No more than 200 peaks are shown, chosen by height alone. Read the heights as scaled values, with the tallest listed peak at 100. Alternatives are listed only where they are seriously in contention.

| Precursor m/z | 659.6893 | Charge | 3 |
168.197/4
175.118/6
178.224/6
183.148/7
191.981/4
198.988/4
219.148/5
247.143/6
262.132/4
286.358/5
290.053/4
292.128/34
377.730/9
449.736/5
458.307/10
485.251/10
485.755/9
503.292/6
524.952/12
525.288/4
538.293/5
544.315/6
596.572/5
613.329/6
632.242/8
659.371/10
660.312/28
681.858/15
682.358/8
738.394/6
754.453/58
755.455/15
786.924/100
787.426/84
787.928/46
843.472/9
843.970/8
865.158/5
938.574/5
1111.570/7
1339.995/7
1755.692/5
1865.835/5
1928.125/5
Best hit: SGFLPLGNADRIYDAVIR
How sure: 90%
Mods: none
Calculated mass: 1976.0480 Da
Error: -1.0 ppm
Matched intensity: 54%
Bond coverage: 7 of 17
Precursor neutral mass: 1976.046 Da
Order taken from the database: S1-F3, G7-D10, R11-D14, A15-I17
Peaks accounted for: 175.12 = y1 +R, 458.31 = y4 +AVI, 503.29 = y8^2+, 681.86 = y12^2+, 738.39 = y13^2+ +L, 786.92 = y14^2+ +P, 843.47 = y15^2+ +L, 292.13 = b3 +SGF, 682.36 = y12^2+ isotope, 787.43 = y14^2+ isotope, 787.93 = y14^2+ 2nd isotope, 843.97 = y15^2+ isotope

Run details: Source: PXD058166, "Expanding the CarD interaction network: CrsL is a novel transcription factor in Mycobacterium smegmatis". The origin of the sample is Mycolicibacterium smegmatis. Conditions of this sample: material: cells; genotype: ApeB-FLAG; treatment: anhydrotetracycline induction; dose: 10 ng/mL anhydrotetracycline; time: stationary phase (24 h); medium: Middlebrook 7H9 with 0.2% glycerol and 0.05% Tween 80; extract: anti-FLAG immunoprecipitation eluate. Cleavage enzyme: trypsin. Instrument: Orbitrap Fusion Lumos; fragmentation: HCD.